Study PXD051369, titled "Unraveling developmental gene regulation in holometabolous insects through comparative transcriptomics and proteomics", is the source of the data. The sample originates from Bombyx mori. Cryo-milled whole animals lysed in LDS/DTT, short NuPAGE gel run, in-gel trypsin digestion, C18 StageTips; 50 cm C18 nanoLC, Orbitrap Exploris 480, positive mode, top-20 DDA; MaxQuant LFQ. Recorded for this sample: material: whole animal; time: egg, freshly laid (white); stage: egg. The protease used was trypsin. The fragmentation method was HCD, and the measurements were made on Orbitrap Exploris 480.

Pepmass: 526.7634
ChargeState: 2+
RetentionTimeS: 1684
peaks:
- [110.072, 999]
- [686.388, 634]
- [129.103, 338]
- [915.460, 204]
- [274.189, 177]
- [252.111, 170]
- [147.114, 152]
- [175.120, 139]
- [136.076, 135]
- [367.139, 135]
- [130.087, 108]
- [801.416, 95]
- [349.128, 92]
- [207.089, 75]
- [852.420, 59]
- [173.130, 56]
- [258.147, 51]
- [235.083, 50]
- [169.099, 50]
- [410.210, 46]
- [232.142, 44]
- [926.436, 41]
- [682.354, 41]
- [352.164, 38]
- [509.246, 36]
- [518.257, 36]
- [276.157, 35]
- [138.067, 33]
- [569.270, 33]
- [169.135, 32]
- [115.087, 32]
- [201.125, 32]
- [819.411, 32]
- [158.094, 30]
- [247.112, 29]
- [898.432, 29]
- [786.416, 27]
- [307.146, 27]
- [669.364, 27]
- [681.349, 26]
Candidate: HNDPSVEVR 99%
Molecular formula: C43H69N15O16; Precursor error: +7.2 ppm; Stretches of unproven order: P4-E7
Fragment ions:
110.072  imm. H
158.094  y1-NH3
175.120  y1
235.083  b2-NH3
252.111  b2
274.189  y2
349.128  b3-H2O
367.139  b3
669.364  y6-NH3
686.388  y6
801.416  y7
898.432  y8-NH3
915.460  y8